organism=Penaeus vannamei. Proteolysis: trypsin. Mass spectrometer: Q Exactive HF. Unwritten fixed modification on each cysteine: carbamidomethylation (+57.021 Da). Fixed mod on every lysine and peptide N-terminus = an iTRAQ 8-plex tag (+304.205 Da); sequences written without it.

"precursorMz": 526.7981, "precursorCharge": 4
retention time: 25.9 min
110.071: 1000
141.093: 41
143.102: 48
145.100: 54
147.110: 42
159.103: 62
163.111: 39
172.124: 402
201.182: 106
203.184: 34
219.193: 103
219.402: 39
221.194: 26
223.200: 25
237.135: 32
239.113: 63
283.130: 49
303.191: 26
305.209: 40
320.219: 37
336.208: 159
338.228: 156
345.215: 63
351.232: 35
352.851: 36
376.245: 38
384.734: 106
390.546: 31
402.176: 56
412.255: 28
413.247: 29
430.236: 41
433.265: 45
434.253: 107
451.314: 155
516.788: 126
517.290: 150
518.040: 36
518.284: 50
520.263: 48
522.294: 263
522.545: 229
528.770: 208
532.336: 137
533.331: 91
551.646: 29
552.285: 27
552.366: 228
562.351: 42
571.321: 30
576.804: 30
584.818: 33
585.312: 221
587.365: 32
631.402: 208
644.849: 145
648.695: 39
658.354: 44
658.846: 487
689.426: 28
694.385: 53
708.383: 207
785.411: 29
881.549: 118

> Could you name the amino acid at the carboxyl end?
That is lysine (K).

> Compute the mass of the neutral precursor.
The value is 2103.163 Da, the product of (m/z − 1.00728) and 4.

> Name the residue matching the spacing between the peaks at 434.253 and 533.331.
The difference is 99.078, which corresponds to valine (V), residue mass 99.068.

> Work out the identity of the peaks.
451.314 is y1; 552.366 is y2; 689.426 is y3; 345.215 is y3 2+; 434.253 is b1; 533.331 is b2; 785.411 is b4; 528.770 is b6 2+; 352.851 is b6 3+; 585.312 is b7 2+; 390.546 is b7 3+; 658.846 is b8 2+; 708.383 is b9 2+; 518.284 is b10 3+; 336.208 is y3-H2O 2+; 520.263 is b6-NH3 2+; 576.804 is b7-NH3 2+; 522.294 is parent-H2O 4+; 522.545 is parent-NH3 4+; 237.135 is int. VH; 239.113 is int. HT; 110.071 is imm(H)

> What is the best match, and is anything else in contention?
* EVHDRDLFVHTK, 0.99

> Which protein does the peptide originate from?
Glucosidase II subunit alpha (C7M84_001073, A0A3R7PRD0), residues 456 to 467.

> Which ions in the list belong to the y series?
y1, y2 and y3.

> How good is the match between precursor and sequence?
That is an error of -2.5 ppm, since the calculated m/z is 526.7994.

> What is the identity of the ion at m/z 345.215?
Ion y3 2+ is the peak at m/z 345.215: the last 3 residues (HTK), charge 2+.